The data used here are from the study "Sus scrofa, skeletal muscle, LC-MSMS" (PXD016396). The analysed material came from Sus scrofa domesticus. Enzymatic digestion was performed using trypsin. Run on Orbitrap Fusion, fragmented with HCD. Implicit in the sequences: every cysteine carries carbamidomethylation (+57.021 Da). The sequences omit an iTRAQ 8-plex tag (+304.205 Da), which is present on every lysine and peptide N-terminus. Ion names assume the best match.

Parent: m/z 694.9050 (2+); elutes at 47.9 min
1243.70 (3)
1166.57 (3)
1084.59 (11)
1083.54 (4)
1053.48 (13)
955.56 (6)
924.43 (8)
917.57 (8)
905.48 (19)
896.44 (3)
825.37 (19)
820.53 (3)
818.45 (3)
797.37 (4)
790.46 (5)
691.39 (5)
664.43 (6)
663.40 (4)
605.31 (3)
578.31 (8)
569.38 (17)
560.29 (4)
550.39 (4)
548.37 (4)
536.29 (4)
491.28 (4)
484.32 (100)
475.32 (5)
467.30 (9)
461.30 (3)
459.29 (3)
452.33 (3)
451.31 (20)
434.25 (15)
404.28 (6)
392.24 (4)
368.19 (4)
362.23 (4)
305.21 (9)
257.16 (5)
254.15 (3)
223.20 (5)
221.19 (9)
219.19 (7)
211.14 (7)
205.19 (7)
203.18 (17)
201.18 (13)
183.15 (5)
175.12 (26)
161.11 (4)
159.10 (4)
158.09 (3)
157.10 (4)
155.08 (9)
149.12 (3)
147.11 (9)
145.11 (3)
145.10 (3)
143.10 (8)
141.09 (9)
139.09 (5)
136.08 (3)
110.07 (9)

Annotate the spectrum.
175.12 y1
484.32 y4
955.56 y9
434.25 b1
491.28 b2
578.31 b3
691.39 b4
790.46 b5
905.48 b6
158.09 y1-17
257.16 y2-17
467.30 y4-17
560.29 b3-18
663.40 a4

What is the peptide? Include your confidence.
1. EGSIVDPLVR	firm

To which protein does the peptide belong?
1-phosphatidylinositol 4,5-bisphosphate phosphodiesterase delta-4 (PLCD4, Q8SPR7), residues 657 to 666; number of other genes with the same peptide: 2.

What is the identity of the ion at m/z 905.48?
The peak at m/z 905.48 is assigned to b6, which represents the first 6 residues (EGSIVD), charge 1+.

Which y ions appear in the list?
y1, y4 and y9.

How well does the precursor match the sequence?
Using the theoretical m/z of 694.9062, one obtains an error of -1.7 ppm.